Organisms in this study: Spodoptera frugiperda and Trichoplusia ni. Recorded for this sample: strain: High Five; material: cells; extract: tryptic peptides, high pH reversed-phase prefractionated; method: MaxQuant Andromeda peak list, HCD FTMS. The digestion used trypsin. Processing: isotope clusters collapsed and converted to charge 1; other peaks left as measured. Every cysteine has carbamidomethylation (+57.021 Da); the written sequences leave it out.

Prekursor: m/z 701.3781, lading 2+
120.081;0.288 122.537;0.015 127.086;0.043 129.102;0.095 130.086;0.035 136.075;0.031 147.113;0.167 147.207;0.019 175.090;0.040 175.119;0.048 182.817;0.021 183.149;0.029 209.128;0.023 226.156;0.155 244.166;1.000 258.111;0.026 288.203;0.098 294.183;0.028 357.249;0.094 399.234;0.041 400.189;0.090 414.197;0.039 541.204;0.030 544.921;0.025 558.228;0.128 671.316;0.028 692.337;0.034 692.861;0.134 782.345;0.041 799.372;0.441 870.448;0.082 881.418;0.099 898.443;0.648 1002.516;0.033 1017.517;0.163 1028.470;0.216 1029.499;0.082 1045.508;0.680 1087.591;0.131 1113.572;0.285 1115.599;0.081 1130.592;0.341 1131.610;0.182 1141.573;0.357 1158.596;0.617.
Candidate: [+43.0058]-RNEDLQVFIPK
Assignment confidence: 0.25
Precursor neutral mass: 1400.742 Da
Matched peaks: 147.113 (y1), 244.166 (y2), 357.249 (y3), 558.228 (b4), 671.316 (b5), 799.372 (b6), 400.189 (b6++), 898.443 (b7), 1045.508 (b8), 1158.596 (b9), 129.102 (y1-H2O), 130.086 (y1-NH3), 226.156 (y2-H2O), 541.204 (b4-NH3), 782.345 (b6-NH3), 881.418 (b7-NH3), 1028.470 (b8-NH3), 1141.573 (b9-NH3), 870.448 (a7), 1017.517 (a8), 1130.592 (a9), 692.861 (parent-NH3++), 120.081 (imm. F)